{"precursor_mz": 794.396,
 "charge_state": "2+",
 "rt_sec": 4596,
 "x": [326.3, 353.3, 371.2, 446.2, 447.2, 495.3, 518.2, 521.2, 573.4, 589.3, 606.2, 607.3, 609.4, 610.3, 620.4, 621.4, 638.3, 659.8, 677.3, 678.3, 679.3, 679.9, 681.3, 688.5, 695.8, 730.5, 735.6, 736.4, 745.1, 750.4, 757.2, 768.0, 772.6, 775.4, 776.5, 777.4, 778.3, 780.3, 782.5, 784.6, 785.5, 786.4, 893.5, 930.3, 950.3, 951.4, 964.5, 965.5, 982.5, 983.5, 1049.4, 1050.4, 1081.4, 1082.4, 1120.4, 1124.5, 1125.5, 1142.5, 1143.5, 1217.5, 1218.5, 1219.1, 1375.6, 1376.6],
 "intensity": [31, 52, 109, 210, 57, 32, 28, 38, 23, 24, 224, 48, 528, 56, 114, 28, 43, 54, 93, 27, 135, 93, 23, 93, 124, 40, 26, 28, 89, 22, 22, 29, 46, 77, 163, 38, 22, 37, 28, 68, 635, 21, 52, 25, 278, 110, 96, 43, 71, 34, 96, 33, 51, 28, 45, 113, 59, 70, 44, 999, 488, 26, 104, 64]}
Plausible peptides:
1) VLGTPAVC[+71.0371]VAC[+57.0215]PSDK | strong, 90%
Intensity explained: 85% | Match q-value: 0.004 | Observed mass: 1586.777 Da | Stretches of unproven order: P12-K15
Ion assignments: y11 = 1217.5, parent-H2O^2 = 785.5, y11^2 = 609.4, y11 13C = 1218.5, y8 = 950.3, y5 = 606.2, y4 = 446.2, y7 = 776.5, y13-H2O^2 = 679.3, b7-H2O = 620.4, b11-H2O = 1124.5, y8 13C = 951.4, b4 = 371.2, y13 = 1375.6, y9 = 1049.4, b10-H2O = 964.5, y13^2 = 688.5, y6 = 677.3, y14^2 = 745.1, b10 = 982.5, b11 = 1142.5, y13 13C = 1376.6, b11-H2O 13C = 1125.5, y4 13C = 447.2, y12^2 = 659.8, b9-H2O = 893.5, b4-H2O = 353.3, y5 13C = 607.3, y10 = 1120.4, b11 13C = 1143.5, b10-H2O 13C = 965.5, b7 = 638.3, b6-H2O = 521.2, y7 13C = 777.4, b10 13C = 983.5, y9 13C = 1050.4, b7-H2O 13C = 621.4, y6 13C = 678.3, y5-NH3 = 589.3

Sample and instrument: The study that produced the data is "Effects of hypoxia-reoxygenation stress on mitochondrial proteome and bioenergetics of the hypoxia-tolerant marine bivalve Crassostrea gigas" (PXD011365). Source organism: Magallana gigas. Digest: trypsin. Fragmentation was done with CID. Fragment masses are of low resolution, good to about 0.5 m/z.